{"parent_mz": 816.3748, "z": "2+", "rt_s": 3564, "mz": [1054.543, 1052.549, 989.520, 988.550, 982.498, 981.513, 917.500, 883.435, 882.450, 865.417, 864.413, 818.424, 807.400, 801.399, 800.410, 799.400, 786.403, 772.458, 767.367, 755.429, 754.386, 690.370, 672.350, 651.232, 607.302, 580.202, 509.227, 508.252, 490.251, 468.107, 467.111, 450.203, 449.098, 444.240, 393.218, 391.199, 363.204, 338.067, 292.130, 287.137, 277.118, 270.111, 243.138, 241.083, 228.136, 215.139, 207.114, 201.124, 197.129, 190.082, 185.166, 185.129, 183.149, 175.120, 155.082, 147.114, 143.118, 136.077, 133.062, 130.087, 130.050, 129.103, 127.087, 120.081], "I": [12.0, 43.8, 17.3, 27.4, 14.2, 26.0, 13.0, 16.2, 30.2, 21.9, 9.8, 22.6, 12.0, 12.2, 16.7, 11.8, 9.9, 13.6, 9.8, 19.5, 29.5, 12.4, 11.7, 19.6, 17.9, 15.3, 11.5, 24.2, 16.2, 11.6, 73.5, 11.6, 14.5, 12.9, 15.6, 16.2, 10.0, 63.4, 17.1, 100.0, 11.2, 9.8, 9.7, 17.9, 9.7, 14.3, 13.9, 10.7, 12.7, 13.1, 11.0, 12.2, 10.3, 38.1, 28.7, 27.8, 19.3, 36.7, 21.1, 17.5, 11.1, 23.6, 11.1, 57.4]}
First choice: C[Trioxidation]GEEIAVQFVDM[Oxidation]VK, very likely
Modified residues: trioxidation on C1 and oxidation on M12 | Calculated monoisotopic mass: 1630.7219 Da | Precursor mass error: +8.1 ppm | Intensity explained: 39% | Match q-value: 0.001 | Protein match: D-3-phosphoglycerate dehydrogenase (PHGDH, O43175) | Residues: 295-308 | Taxon: Homo sapiens | Precursor neutral mass: 1630.735 Da | Residues whose order the peaks leave open: C1-E3, F9-V10, M12-V13
Ion assignments: 147.114 (y1) | 393.218 (y3) | 508.252 (y4) | 754.386 (y6) | 882.450 (y7) | 981.513 (y8) | 1052.549 (y9) | 338.067 (b3) | 467.111 (b4) | 651.232 (b6) | 129.103 (y1-H2O) | 130.087 (y1-NH3) | 865.417 (y7-NH3) | 988.550 (y9-CH4SO) | 449.098 (b4-H2O) | 120.081 (imm F)

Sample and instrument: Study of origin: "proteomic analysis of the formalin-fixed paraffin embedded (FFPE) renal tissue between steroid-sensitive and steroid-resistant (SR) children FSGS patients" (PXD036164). Sample: Homo sapiens. Digested with trypsin. Acquisition details: instrument Q Exactive HF, fragmentation HCD.